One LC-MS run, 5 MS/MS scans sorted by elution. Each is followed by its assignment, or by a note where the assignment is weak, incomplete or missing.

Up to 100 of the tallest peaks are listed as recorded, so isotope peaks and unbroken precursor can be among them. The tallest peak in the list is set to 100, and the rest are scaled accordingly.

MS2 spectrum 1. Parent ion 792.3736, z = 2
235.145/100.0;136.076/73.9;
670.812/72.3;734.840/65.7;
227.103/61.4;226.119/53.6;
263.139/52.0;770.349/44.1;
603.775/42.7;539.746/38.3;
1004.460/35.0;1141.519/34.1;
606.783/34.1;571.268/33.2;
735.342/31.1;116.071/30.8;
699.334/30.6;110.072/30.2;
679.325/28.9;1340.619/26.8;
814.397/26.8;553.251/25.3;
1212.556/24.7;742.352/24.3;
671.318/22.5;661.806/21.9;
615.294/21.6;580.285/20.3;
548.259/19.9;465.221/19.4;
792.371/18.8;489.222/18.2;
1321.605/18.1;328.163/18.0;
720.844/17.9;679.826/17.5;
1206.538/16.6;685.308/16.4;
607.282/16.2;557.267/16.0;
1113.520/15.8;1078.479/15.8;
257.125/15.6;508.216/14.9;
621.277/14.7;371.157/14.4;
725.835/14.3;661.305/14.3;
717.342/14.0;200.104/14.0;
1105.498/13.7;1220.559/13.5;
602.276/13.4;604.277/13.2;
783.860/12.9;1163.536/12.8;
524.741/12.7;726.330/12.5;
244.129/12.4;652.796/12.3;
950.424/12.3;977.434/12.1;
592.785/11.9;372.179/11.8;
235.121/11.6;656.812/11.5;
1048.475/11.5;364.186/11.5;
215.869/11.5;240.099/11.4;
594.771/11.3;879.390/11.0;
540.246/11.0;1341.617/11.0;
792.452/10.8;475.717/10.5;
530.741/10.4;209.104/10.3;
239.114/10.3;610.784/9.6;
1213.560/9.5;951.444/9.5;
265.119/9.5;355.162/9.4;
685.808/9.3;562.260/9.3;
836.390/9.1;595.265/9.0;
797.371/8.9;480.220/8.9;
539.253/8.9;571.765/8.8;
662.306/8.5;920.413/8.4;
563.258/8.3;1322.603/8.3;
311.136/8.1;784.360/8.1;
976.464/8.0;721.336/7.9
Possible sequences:
#1 VYTGPDHPHHAQQP: high
Mass error: +3.1 ppm
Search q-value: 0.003
Residues the ladder does not order: V1-Y2, P5-H7
Matched peaks: y(1) 116.071; y(2) 244.129; y(5) 580.285; y(6) 717.342; y(7) 814.397; y(10) 1163.536; y(11) 1220.559; y(11)++ 610.784; y(12) 1321.605; y(12)++ 661.305; b(2) 263.139; b(3) 364.186; b(7) 770.349; b(9) 1004.460; b(10) 1141.519; b(10)++ 571.268; b(11) 1212.556; b(11)++ 606.783; b(12) 1340.619; b(12)++ 670.812; b(13)++ 734.840; y(2)-H2O 226.119; y(2)-NH3 227.103; y(3)-NH3 355.162; y(7)-NH3 797.371; y(9)-H2O 1048.475; y(9)-H2O++ 524.741; y(12)-NH3++ 652.796; b(10)-H2O++ 562.260; b(12)-H2O++ 661.806; b(13)-H2O++ 725.835; a(2) 235.145; a(7) 742.352; a(9) 976.464; a(10) 1113.520; parent-NH3++ 783.860; parent++ 792.371; AQ internal 200.104; HA internal 209.104; HP internal 235.121; QQ internal 257.125; YT internal 265.119; AQQ internal 328.163; TGPD internal 371.157; HPH internal 372.179; HAQQ internal 465.221; PHHAQQ internal 699.334; imm H 110.072; imm Y 136.076; b(10)++ M+1 571.765; b(11)++ M+1 607.282; b(12)-H2O++ M+1 662.306; b(12)++ M+1 671.318; b(13)-H2O++ M+1 726.330; b(13)++ M+1 735.342; parent-NH3++ M+1 784.360; b(11) M+1 1213.560; y(12) M+1 1322.603; b(12) M+1 1341.617

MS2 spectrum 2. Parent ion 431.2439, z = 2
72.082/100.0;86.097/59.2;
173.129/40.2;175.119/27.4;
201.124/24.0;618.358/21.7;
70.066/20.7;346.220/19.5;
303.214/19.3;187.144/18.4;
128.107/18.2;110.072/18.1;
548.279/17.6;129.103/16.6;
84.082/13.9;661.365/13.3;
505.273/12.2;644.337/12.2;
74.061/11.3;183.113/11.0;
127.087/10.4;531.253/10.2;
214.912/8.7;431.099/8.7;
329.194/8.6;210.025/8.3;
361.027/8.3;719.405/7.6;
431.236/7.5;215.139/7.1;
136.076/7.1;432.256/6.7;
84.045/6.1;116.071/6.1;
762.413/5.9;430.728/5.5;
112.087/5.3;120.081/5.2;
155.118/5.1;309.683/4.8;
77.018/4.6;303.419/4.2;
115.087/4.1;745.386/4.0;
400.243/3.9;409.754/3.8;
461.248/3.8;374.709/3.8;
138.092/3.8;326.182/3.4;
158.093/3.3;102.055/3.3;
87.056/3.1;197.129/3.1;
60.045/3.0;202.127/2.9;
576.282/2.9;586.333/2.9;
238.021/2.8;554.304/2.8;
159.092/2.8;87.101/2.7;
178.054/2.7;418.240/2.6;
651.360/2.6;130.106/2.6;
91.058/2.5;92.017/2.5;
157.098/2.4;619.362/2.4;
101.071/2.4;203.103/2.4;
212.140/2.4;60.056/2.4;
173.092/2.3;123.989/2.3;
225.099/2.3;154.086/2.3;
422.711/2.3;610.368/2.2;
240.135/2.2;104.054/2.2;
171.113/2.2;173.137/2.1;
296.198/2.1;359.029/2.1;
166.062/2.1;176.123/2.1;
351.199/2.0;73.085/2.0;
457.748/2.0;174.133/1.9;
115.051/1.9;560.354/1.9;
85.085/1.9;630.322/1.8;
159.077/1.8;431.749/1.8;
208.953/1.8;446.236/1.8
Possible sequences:
#1 VTLSDK(+43.01)R: fairly high
Mass error: +1.9 ppm
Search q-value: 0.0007
Residues the ladder does not order: none
Matched peaks: y(1) 175.119; y(2) 346.220; y(3) 461.248; y(4) 548.279; y(5) 661.365; y(6) 762.413; b(2) 201.124; y(1)-NH3 158.093; y(2)-NH3 329.194; y(4)-NH3 531.253; y(5)-NH3 644.337; y(6)-NH3 745.386; b(2)-H2O 183.113; b(3)-H2O 296.198; a(2) 173.129; TL-CO internal 187.144; TL-H2O internal 197.129; TL internal 215.139; imm S 60.045; imm V 72.082; imm T 74.061; imm L/I 86.097; imm R-NH3 112.087; imm V M+1 73.085; imm L/I M+1 87.101; a(2) M+1 174.133; y(1) M+1 176.123; b(2) M+1 202.127

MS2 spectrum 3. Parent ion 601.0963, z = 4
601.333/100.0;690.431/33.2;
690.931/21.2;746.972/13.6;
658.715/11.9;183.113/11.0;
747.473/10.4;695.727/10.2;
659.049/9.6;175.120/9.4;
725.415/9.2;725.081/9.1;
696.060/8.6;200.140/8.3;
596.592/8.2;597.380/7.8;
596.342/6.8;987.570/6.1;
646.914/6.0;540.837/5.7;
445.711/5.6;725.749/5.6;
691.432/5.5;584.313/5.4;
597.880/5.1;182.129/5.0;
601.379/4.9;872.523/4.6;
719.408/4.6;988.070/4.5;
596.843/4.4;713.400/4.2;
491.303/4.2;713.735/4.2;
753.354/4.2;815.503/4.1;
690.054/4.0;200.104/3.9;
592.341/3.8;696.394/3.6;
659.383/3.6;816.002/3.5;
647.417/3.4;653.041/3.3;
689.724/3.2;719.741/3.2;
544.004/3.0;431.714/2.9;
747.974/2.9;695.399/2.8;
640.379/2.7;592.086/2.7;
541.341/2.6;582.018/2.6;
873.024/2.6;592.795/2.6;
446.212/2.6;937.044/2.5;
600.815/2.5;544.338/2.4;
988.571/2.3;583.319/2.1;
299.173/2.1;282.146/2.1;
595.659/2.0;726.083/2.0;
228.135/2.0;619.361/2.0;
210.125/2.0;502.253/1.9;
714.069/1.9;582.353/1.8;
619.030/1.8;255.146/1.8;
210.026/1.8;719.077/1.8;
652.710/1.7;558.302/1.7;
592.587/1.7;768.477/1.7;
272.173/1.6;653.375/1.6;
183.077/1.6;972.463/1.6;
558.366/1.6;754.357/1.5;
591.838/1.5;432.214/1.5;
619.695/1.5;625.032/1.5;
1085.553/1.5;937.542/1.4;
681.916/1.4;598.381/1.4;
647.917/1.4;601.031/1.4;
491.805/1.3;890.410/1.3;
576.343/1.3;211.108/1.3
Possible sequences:
#1 QVAQTENHLSVLVGRKPSAIPR at M+1: high
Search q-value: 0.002
Residues the ladder does not order: Q1-V2, G14-R15, P17-I20
Matched peaks: y(1) 175.120; y(2) 272.173; y(6) 640.379; y(7) 768.477; y(9)++ 491.303; y(10)++ 540.837; y(11)++ 597.380; y(12)++ 646.914; y(13)++ 690.431; y(14)++ 746.972; y(15)++ 815.503; y(15)+++ 544.004; y(16)++ 872.523; y(16)+++ 582.018; y(17)++ 937.044; y(17)+++ 625.032; y(18)++ 987.570; y(18)+++ 658.715; y(20)+++ 725.081; b(2) 228.135; b(3) 299.173; y(2)-NH3 255.146; y(13)-NH3++ 681.916; b(2)-H2O 210.125; b(2)-NH3 211.108; b(3)-NH3 282.146; b(7)-H2O 753.354; b(8)-H2O 890.410; b(8)-H2O++ 445.711; b(9)-H2O++ 502.253; a(2) 200.140; parent-H2O++++ 596.342; parent-NH3++++ 596.592; AQ internal 200.104; b(8)-H2O++ M+1 446.212; y(9)++ M+1 491.805; y(10)++ M+1 541.341; y(15)+++ M+1 544.338; y(16)+++ M+1 582.353; parent-NH3++++ M+1 596.843; y(11)++ M+1 597.880; y(11)++ M+2 598.381; y(12)++ M+1 647.417; y(12)++ M+2 647.917; y(18)+++ M+1 659.049; y(18)+++ M+2 659.383; y(13)++ M+1 690.931; y(13)++ M+2 691.432; y(20)+++ M+1 725.415; y(20)+++ M+2 725.749; y(20)+++ M+3 726.083; y(14)++ M+1 747.473; y(14)++ M+2 747.974; b(7)-H2O M+1 754.357; y(15)++ M+1 816.002; y(16)++ M+1 873.024; y(17)++ M+1 937.542; y(18)++ M+1 988.070; y(18)++ M+2 988.571

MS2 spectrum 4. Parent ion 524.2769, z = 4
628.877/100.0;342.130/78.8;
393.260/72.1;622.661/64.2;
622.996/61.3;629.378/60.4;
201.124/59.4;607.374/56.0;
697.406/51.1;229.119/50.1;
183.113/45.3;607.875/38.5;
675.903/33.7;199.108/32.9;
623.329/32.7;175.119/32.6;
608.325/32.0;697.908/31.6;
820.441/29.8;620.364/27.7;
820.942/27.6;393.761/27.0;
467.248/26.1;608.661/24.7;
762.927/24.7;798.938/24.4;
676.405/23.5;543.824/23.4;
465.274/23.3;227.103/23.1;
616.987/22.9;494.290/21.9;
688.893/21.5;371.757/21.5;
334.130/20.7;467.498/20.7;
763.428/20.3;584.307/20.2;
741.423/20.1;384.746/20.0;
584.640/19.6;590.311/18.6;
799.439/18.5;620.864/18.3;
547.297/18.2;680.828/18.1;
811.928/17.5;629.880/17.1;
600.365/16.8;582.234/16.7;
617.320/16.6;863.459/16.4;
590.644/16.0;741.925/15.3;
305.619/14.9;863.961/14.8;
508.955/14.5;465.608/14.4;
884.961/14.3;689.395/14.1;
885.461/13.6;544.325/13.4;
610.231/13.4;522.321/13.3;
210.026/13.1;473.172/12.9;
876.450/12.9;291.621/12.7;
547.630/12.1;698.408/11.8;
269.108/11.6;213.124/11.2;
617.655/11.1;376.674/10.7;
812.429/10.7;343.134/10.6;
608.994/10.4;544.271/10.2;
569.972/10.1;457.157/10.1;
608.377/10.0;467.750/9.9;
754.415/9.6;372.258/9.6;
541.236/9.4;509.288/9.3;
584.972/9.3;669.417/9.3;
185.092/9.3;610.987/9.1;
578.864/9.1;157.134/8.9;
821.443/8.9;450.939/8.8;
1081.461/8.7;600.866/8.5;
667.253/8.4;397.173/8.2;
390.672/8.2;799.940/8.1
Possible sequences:
#1 IDPEDMHGLVSDVAIK(+43.01)RR: fairly high
Mass error: +4.6 ppm
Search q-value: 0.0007
Residues the ladder does not order: I1-D2, S11-D12, V13-R17
Matched peaks: y(1) 175.119; y(6)++ 393.260; y(8)++ 494.290; y(9)++ 543.824; y(10)++ 600.365; y(11)++ 628.877; y(12)++ 697.406; y(12)+++ 465.274; y(13)++ 762.927; y(13)+++ 508.955; y(14)++ 820.441; y(14)+++ 547.297; y(15)++ 884.961; y(15)+++ 590.311; y(16)+++ 622.661; y(16)++++ 467.248; b(2) 229.119; y(5)-NH3 669.417; y(6)-NH3++ 384.746; y(11)-NH3++ 620.364; y(12)-NH3++ 688.893; y(13)-NH3++ 754.415; y(14)-NH3++ 811.928; y(15)-NH3++ 876.450; a(2) 201.124; PE-CO internal 199.108; PE internal 227.103; MH internal 269.108; DPE internal 342.130; DPED internal 457.157; PEDM internal 473.172; PEDMH internal 610.231; PEDMHG internal 667.253; DPE internal M+1 343.134; y(6)++ M+1 393.761; y(12)+++ M+1 465.608; y(16)++++ M+1 467.498; y(16)++++ M+2 467.750; y(13)+++ M+1 509.288; y(9)++ M+1 544.325; y(14)+++ M+1 547.630; y(15)+++ M+1 590.644; y(10)++ M+1 600.866; y(11)-NH3++ M+1 620.864; y(16)+++ M+1 622.996; y(16)+++ M+2 623.329; y(11)++ M+1 629.378; y(11)++ M+2 629.880; y(12)-NH3++ M+1 689.395; y(12)++ M+1 697.908; y(12)++ M+2 698.408; y(13)++ M+1 763.428; y(14)-NH3++ M+1 812.429; y(14)++ M+1 820.942; y(14)++ M+2 821.443; y(15)++ M+1 885.461

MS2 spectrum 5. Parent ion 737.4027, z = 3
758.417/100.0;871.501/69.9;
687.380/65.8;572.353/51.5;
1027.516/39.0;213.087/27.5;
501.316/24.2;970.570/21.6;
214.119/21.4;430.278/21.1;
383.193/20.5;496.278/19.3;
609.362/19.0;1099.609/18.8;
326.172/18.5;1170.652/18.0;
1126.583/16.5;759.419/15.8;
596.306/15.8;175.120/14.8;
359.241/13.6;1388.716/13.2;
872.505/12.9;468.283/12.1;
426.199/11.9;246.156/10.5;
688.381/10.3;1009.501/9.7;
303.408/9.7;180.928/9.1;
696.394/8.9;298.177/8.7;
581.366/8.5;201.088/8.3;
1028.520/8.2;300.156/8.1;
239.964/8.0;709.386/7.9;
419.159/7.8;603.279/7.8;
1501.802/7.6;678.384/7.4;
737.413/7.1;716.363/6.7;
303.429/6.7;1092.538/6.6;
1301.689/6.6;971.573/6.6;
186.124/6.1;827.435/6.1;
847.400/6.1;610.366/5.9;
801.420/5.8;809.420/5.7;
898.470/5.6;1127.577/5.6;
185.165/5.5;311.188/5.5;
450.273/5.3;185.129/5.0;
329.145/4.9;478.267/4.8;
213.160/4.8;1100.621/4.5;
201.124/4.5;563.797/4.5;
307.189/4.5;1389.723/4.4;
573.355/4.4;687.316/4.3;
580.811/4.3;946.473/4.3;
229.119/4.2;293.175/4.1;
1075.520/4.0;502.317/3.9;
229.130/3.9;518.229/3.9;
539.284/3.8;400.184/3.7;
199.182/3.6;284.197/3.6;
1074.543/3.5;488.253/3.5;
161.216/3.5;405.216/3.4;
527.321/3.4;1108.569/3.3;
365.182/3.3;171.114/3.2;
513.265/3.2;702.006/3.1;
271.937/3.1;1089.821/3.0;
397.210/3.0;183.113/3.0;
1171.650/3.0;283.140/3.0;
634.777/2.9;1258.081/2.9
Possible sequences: unidentified

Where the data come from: Sample from Candidatus Nitrospira inopinata. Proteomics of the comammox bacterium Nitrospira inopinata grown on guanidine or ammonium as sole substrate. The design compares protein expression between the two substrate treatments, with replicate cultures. Cells lysed in urea/thiourea, reduced with DTT, alkylated with iodoacetamide, trypsin digested, desalted on C18 ZipTips; nanoLC-MS on Q Exactive HF, Orbitrap MS 350-1550 m/z at 120,000 resolution. Proteolytic enzyme: trypsin. The fragmentation method was HCD, and the measurements were made on Q Exactive HF.